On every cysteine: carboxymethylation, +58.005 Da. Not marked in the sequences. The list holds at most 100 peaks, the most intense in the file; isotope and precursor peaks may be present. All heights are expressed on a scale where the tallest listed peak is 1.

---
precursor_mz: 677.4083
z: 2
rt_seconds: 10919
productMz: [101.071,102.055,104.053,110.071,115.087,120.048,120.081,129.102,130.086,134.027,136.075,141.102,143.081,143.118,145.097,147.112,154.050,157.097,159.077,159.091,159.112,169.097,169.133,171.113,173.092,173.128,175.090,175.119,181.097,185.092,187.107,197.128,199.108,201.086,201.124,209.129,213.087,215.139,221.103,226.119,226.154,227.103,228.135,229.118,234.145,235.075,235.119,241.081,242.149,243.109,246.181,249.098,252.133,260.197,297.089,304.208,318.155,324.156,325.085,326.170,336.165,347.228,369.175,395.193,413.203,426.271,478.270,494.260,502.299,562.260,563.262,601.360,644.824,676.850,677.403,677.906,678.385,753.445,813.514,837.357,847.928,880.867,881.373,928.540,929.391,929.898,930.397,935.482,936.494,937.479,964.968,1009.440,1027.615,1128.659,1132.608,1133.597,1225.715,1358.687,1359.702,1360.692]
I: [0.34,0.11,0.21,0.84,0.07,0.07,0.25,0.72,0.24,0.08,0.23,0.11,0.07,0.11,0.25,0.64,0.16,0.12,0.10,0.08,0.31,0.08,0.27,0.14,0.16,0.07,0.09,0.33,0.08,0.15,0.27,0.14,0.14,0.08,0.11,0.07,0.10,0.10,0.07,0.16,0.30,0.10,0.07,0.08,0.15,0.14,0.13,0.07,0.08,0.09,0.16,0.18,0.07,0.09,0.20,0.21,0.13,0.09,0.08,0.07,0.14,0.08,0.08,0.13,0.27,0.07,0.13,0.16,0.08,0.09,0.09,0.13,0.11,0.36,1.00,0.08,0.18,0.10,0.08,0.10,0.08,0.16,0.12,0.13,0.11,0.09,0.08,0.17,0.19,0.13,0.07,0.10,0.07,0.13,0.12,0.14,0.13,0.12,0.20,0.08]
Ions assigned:
m/z 147.112: y1 +K
m/z 260.197: y2 +L
m/z 502.299: y4 +NQ
m/z 601.360: y5 +V
m/z 813.514: y7 +LV
m/z 928.540: y8 +D
m/z 1027.615: y9 +V
m/z 1128.659: y10 +T
m/z 1225.715: y11 +P
m/z 226.154: b2 +KP
m/z 426.271: b4 +TV
m/z 753.445: b7 +DLV
m/z 129.102: y1-H2O
m/z 130.086: y1-NH3
m/z 209.129: b2-NH3
m/z 677.403: prec++
m/z 101.071: Q immonium
m/z 677.906: prec++ M+1
ID: KPTVDLVVNQLK
Certainty: 99%
Elemental formula: C61H108N16O18 | Mass error: -0.5 ppm | Bond coverage: 9 of 11 | Taxon: Callithrix jacchus

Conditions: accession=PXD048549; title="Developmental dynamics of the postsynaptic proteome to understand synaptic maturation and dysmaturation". The study covers Callithrix jacchus and Mus musculus. Sample conditions: health: normal; time: adult; extract: postsynaptic density fraction. Protease: trypsin. Fragmentation was carried out by HCD, with Q Exactive HF-X as the instrument.